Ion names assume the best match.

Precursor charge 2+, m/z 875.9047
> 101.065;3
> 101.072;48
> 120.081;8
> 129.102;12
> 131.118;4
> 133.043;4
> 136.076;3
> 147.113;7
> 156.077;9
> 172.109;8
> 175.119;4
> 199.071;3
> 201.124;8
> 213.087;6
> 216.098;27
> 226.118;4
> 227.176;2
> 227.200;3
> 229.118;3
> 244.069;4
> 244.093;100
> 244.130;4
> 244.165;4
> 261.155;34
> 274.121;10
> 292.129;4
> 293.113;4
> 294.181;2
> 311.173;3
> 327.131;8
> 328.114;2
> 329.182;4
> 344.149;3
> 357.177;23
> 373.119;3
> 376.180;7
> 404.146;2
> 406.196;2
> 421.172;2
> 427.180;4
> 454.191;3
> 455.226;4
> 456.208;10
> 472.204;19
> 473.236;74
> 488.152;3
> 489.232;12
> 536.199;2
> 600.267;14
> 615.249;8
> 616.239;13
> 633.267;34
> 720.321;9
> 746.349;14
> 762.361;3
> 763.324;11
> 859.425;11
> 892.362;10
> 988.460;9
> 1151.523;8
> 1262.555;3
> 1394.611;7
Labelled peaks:
- 101.07: a1
- 129.10: y1-18
- 133.04: imm. C(cam)
- 136.08: imm. Y
- 147.11: y1
- 201.12: internal DL-28
- 213.09: internal PD
- 216.10: a2
- 227.18: internal LL
- 229.12: internal DL
- 244.09: b2
- 244.13: y2-17
- 261.16: y2
- 274.12: internal LC(+57.02)
- 292.13: internal QY
- 293.11: internal YE
- 327.13: internal PDN
- 329.18: a3
- 357.18: b3
- 373.12: internal C(+57.02)PD
- 376.18: y3
- 406.20: internal YEL
- 421.17: internal QYE
- 454.19: b4-18
- 455.23: y4-18
- 456.21: y4-17
- 472.20: b4
- 473.24: y4
- 536.20: internal DQYE
- 600.27: b5
- 615.25: y5-18
- 616.24: y5-17
- 633.27: y5
- 746.35: y6
- 763.32: b6
- 859.43: y7
- 892.36: b7
- 988.46: y8
- 1151.52: y9
- 1262.56: y10-17
- 1394.61: y11
Top hit: (+57.02)-ADLDQYELLC(+57.02)PDNK, probability 0.70

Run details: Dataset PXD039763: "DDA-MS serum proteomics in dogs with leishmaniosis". Organism(s): Canis lupus familiaris. Experimental condition: material: serum; extract: SCX elution 100 mM NH4HCO3. The enzyme used for digestion was trypsin. Measured on Q Exactive.